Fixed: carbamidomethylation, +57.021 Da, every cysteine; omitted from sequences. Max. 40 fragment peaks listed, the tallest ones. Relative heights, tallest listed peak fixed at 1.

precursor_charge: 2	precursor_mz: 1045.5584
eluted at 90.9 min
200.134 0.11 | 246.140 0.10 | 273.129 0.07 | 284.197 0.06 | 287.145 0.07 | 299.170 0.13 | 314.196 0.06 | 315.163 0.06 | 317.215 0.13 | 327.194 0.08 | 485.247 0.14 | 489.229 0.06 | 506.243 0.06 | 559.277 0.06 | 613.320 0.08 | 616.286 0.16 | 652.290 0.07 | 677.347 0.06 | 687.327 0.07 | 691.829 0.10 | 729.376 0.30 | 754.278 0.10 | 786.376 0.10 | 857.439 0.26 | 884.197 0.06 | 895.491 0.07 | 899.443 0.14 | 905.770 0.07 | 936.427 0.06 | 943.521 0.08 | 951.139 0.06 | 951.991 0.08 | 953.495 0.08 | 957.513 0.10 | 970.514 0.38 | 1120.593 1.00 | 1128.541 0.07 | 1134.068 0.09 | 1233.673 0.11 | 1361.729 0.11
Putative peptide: VAQWMLQIPGATGYIGSIGK (prob. 90%)
Mods: none
Intensity explained: 59%
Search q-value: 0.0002
From protein: Adenosine kinase (L484_013051, W9SI26)
Position in protein: 70-89
Explained peaks:
y3 317.22
y9 895.49
y12 1120.59
y13 1233.67
y14 1361.73
b3 299.17
b4 485.25
b5 616.29
b6 729.38
b7 857.44
b8 970.51
y18-17^2 951.99
b8-17 953.50
int(GSIG) 315.16

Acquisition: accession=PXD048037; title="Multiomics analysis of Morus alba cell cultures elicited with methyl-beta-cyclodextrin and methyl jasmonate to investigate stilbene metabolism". The sample under study is from Morus alba. Conditions of this sample: material: suspension culture cells; extract: total protein, phenol extraction, tryptic digest; time: 72 h. Peptides were produced with trypsin as the protease. How were the spectra acquired? On 6550 iFunnel Q-TOF LC/MS, using CID.